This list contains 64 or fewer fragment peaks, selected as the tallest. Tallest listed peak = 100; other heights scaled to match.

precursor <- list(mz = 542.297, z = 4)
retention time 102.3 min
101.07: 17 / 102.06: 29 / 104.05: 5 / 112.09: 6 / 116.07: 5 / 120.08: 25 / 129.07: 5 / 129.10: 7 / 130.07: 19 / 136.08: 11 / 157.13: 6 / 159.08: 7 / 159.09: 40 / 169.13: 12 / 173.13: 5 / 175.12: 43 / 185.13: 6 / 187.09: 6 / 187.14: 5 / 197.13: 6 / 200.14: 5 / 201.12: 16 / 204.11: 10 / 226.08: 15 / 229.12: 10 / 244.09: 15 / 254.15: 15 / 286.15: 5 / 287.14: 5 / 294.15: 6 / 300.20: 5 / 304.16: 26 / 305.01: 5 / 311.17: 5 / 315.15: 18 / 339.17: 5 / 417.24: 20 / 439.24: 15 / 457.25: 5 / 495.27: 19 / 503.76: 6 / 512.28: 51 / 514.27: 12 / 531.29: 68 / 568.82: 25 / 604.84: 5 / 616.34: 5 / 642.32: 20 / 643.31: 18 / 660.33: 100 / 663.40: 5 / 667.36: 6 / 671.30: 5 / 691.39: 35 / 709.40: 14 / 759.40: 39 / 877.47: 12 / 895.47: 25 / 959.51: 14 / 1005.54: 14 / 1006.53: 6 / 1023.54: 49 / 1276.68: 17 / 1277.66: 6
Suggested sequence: ENIRPVWQLASLVENIER - 99%
Monoisotopic mass: 2165.1593 Da; Intensity explained: 84%; Residues whose order the peaks leave open: E1-N2, I3-V6, S11-L12
Peak annotations:
101.07: 17 Q immonium / 102.06: 29 a1 / 104.05: 5 unknown / 112.09: 6 R-17 immonium / 116.07: 5 unknown / 120.08: 25 unknown / 129.07: 5 unknown / 129.10: 7 unknown / 130.07: 19 unknown / 136.08: 11 unknown / 157.13: 6 LA-28 internal / 159.08: 7 AS internal / 159.09: 40 W immonium / 169.13: 12 PV-28 internal / 173.13: 5 SL-28 internal / 175.12: 43 y1 / 185.13: 6 LA internal / 187.09: 6 unknown / 187.14: 5 unknown / 197.13: 6 PV internal / 200.14: 5 unknown / 201.12: 16 SL internal / 204.11: 10 unknown / 226.08: 15 b2-18 / 229.12: 10 VE internal / 244.09: 15 b2 / 254.15: 15 unknown / 286.15: 5 y2-18 / 287.14: 5 y2-17 / 294.15: 6 unknown / 300.20: 5 unknown / 304.16: 26 y2 / 305.01: 5 unknown / 311.17: 5 unknown / 315.15: 18 WQ internal / 339.17: 5 b3-18 / 417.24: 20 y3 / 439.24: 15 b7-18^2 / 457.25: 5 unknown / 495.27: 19 b4-18 / 503.76: 6 b8-17^2 / 512.28: 51 b8^2 / 514.27: 12 y4-17 / 531.29: 68 y4 / 568.82: 25 b9^2 / 604.84: 5 unknown / 616.34: 5 unknown / 642.32: 20 y5-18 / 643.31: 18 y5-17 / 660.33: 100 y5 / 663.40: 5 unknown / 667.36: 6 unknown / 671.30: 5 unknown / 691.39: 35 b6-18 / 709.40: 14 b6 / 759.40: 39 y6 / 877.47: 12 b7-18 / 895.47: 25 b7 / 959.51: 14 y8 / 1005.54: 14 b8-18 / 1006.53: 6 b8-17 / 1023.54: 49 b8 / 1276.68: 17 b11-18 / 1277.66: 6 b11-17

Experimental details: Source species: Homo sapiens. Experimental condition: material: kidney tissue; method: LC-MS/MS, Q Exactive HF. Proteins were proteolysed with trypsin. Fragmentation = HCD.